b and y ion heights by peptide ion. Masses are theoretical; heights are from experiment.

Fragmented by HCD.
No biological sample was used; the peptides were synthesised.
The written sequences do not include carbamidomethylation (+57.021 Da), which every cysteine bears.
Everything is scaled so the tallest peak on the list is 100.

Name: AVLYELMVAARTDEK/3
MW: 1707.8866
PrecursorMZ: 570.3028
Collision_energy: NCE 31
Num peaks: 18
147.1128 38 y_1
171.1128 69 b_2
276.1554 33 y_2
284.1969 21 b_3
445.2405 8 y_8++
510.7608 12 y_9++
567.3028 35 y_10++
631.8241 57 y_11++
648.3311 6 y_5
713.3558 95 y_12++
719.3682 18 y_6
769.8978 100 y_13++
790.4053 33 y_7
819.4320 6 y_14++
889.4738 31 y_8
1020.5143 24 y_9
1133.5983 18 y_10
1262.6409 11 y_11

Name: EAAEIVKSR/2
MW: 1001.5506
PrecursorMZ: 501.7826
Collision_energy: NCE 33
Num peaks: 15
175.1190 48 y_1
201.0870 71 b_2
262.1510 22 y_2
272.1241 21 b_3
301.7029 12 y_5++
366.2242 9 y_6++
390.2459 48 y_3
401.1667 17 b_4
401.7427 36 y_7++
437.2613 25 y_8++
489.3144 100 y_4
602.3984 82 y_5
731.4410 51 y_6
802.4781 48 y_7
828.4462 8 b_8

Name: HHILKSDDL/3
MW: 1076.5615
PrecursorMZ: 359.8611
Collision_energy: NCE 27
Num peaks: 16
132.1019 41 y_1
138.0662 9 b_2++
247.1288 18 y_2
251.1503 11 b_4++
275.1251 100 b_2
315.1977 3 b_5++
358.7137 15 b_6++
388.2092 43 b_3
416.2272 21 b_7++
473.7407 47 b_8++
501.2932 31 b_4
577.2828 17 y_5
629.3882 3 b_5
690.3668 8 y_6
716.4202 4 b_6
831.4471 4 b_7

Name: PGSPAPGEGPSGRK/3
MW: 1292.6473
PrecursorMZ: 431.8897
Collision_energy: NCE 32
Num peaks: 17
147.1128 38 y_1
155.0815 58 b_2
242.1135 42 b_3
272.6637 34 y_5++
301.1745 55 y_6++
410.2034 62 b_5
442.7329 100 y_9++
447.2674 29 y_4
478.2514 8 y_10++
526.7778 12 y_11++
544.3202 47 y_5
564.2776 18 b_7
570.2938 9 y_12++
601.3416 70 y_6
730.3842 17 y_7
787.4057 24 y_8
884.4584 45 y_9

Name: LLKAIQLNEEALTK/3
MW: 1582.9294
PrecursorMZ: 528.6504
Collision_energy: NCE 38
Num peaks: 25
147.1128 38 y_1
227.1754 29 b_2
248.1605 100 y_2
270.1994 2 b_5++
334.2287 8 b_6++
355.2704 12 b_3
361.2445 45 y_3
402.7085 1 y_7++
426.3075 62 b_4
432.2816 67 y_4
512.3135 1 b_9++
539.3915 39 b_5
561.3243 43 y_5
667.4501 43 b_6
679.3879 8 y_12++
690.3668 48 y_6
735.9299 1 y_13++
780.5342 7 b_7
804.4098 57 y_7
894.5771 1 b_8
917.4938 22 y_8
1023.6197 1 b_9
1045.5524 5 y_9
1158.6365 4 y_10
1229.6736 6 y_11

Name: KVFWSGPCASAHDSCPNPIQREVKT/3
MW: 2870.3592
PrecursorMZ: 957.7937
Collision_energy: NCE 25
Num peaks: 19
228.1707 21 b_2
248.1605 12 y_2
375.2391 17 b_3
561.3184 18 b_4
648.3504 14 b_5
714.8668 26 y_12++
722.3273 28 b_13++
845.8587 31 b_15++
876.4283 11 y_15++
951.4065 20 b_17++
970.5680 22 y_8
1084.0046 24 y_19++
1112.5153 74 y_20++
1156.0314 100 y_21++
1181.6637 24 y_10
1249.0710 44 y_22++
1312.6102 13 b_23++
1322.6052 44 y_23++
1372.1394 29 y_24++

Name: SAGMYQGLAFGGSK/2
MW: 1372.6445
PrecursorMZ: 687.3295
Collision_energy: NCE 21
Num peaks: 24
147.1128 8 y_1
159.0764 18 b_2
216.0979 32 b_3
291.1663 5 y_3
347.1384 35 b_4
348.1878 28 y_4
495.2562 27 y_5
510.2017 23 b_5
514.2640 19 y_10++
566.2933 48 y_6
579.7842 20 y_11++
608.2950 51 y_12++
638.2603 22 b_6
643.8135 5 y_13++
679.3774 16 y_7
736.3988 97 y_8
808.3658 8 b_8
864.4574 76 y_9
879.4029 9 b_9
1026.4713 6 b_10
1027.5208 100 y_10
1158.5612 10 y_11
1215.5826 24 y_12
1227.5463 7 b_13

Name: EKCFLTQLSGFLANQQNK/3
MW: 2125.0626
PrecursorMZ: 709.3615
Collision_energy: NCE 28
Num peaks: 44
147.1128 6 y_1
258.1448 3 b_2
261.1557 16 y_2
316.1616 1 y_5++
351.6801 2 y_6++
389.2143 8 y_3
408.2221 8 y_7++
418.1755 3 b_3
454.2207 7 b_7++
481.7563 4 y_8++
510.2671 1 y_9++
510.7628 5 b_8++
517.2729 9 y_4
553.7831 3 y_10++
554.2788 5 b_9++
565.2439 4 b_4
582.7896 4 b_10++
610.3251 2 y_11++
631.3158 47 y_5
656.3237 6 b_11++
674.3544 2 y_12++
678.3279 9 b_5
702.3529 100 y_6
712.8658 2 b_12++
724.8782 1 y_13++
748.3843 2 b_13++
779.3756 4 b_6
805.4058 1 b_14++
815.4370 47 y_7
869.4351 1 b_15++
907.4342 16 b_7
933.4644 1 b_16++
962.5054 14 y_8
990.4858 1 b_17++
1019.5269 35 y_9
1020.5182 24 b_8
1106.5588 35 y_10
1107.5503 21 b_9
1164.5718 8 b_10
1219.6429 7 y_11
1311.6401 8 b_11
1347.7015 1 y_12
1424.7242 1 b_12
1495.7614 1 b_13

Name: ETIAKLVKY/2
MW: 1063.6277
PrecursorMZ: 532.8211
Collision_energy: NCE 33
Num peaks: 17
182.0812 100 y_1
231.0975 24 b_2
310.1761 46 y_2
344.1816 8 b_3
361.2340 5 y_6++
409.2445 9 y_3
415.2187 6 b_4
417.7760 14 y_7++
442.2842 10 b_8++
468.2999 13 y_8++
522.3286 10 y_4
650.4236 20 y_5
656.3978 17 b_6
721.4607 38 y_6
755.4662 13 b_7
834.5447 18 y_7
883.5612 5 b_8

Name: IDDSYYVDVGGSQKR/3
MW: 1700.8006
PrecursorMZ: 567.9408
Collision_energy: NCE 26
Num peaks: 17
175.1190 12 y_1
216.1399 2 y_3++
229.1183 60 b_2
344.1452 7 b_3
366.2116 6 y_7++
423.7250 5 y_8++
473.2592 43 y_9++
554.7909 27 y_10++
575.3260 3 y_5
632.3475 23 y_6
636.3226 25 y_11++
679.8386 26 y_12++
731.4158 11 y_7
737.3521 88 y_13++
794.8655 100 y_14++
846.4428 12 y_8
945.5112 6 y_9